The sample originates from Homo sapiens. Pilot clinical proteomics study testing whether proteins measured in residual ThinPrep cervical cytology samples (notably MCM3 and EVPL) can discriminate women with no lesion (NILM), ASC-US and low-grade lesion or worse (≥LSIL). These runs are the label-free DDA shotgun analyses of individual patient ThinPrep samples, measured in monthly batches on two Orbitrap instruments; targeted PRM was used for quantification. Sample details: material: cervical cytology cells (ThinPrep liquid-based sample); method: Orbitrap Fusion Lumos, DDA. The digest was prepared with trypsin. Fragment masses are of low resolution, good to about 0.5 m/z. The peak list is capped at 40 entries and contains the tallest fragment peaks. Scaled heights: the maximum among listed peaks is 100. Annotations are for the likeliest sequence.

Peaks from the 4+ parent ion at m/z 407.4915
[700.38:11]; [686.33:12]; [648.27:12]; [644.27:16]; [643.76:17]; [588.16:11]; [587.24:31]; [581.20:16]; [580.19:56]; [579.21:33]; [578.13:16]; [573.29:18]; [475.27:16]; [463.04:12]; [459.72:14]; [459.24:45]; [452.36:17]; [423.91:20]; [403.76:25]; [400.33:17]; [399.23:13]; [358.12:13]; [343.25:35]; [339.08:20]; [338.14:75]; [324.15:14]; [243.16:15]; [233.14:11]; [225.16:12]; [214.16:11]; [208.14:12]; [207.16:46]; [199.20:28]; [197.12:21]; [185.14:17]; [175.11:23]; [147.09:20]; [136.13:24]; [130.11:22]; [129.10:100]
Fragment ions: 136.13 -> imm. Y; 175.11 -> y1+; 214.16 -> a2+; 225.16 -> b2-NH3+; 338.14 -> y2+; 452.36 -> b4-NH3+; 459.24 -> y7++; 580.19 -> y9++; 643.76 -> y10++
Leading candidate: KIVQLKPRNPDYR (0.99)
Elemental formula: C73H123N23O19
Theoretical neutral mass: 1625.9366 Da
Error: +0.2 ppm
Intensity explained: 30%
Measured neutral mass: 1625.937 Da
Order taken from the database: K1-V3, L5-K6, P7-D11